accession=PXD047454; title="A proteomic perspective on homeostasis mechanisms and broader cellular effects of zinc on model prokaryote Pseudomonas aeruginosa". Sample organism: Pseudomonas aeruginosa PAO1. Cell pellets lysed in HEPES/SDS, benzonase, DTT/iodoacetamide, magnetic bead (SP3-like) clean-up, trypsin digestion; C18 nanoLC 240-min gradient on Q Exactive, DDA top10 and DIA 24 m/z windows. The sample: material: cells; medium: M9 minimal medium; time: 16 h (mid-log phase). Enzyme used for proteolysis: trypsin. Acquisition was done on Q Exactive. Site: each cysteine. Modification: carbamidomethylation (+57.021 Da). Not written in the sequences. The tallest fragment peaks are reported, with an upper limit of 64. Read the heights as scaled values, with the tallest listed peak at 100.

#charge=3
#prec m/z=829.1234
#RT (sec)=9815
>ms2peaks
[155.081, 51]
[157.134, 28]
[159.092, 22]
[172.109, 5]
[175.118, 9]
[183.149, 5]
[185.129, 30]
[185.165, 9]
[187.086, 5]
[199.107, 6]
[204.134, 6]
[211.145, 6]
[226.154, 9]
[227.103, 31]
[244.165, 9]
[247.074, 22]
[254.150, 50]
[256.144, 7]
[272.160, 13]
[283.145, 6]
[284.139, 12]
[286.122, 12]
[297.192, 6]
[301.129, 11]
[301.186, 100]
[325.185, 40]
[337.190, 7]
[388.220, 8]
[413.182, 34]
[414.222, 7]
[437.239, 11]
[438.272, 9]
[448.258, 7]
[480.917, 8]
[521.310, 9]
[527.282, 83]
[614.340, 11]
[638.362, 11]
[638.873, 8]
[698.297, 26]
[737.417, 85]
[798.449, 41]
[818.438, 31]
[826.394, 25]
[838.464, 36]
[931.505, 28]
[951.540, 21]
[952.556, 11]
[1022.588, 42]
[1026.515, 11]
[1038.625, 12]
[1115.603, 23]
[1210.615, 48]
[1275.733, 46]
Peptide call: LASLKPGMPWEPGVALTPLPEPGK 99%
Modified residues: none
Molecular formula: C116H185N27O31S
Error: +1.3 ppm
Bond coverage: 12 of 23
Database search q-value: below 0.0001
From protein: Probable glyceraldehyde-3-phosphate dehydrogenase (PA2323, Q9I1F5)
Position in protein: 344-367
Species: Pseudomonas aeruginosa
Precursor neutral mass: 2484.348 Da
Residues whose order the peaks leave open: L1-A2, L4-M8, W10-E11, P12-V14, P18-L19, P20-E21, G23-K24
Annotated peaks: 204.134 -> y2 +GK; 301.186 -> y3 +P; 527.282 -> y5 +PE; 737.417 -> y7 +PL; 838.464 -> y8 +T; 951.540 -> y9 +L; 1022.588 -> y10 +A; 1275.733 -> y13 +PGV; 638.362 -> y13(2+); 185.129 -> b2 +LA; 272.160 -> b3 +S; 798.449 -> b8; 448.258 -> b9(2+) +P; 1210.615 -> b11 +WE; 254.150 -> b3-H2O; 157.134 -> a2; 244.165 -> a3; 155.081 -> internal PG; 183.149 -> internal PL-CO; 199.107 -> internal TP; 211.145 -> internal PL; 226.154 -> internal KP; 227.103 -> internal EP; 256.144 -> internal PW-CO; 284.139 -> internal PW; 286.122 -> internal PGM; 325.185 -> internal PGVA; 413.182 -> internal PWE; 437.239 -> internal PLPE; 438.272 -> internal PGVAL; 698.297 -> internal PGMPWE; 159.092 -> imm. W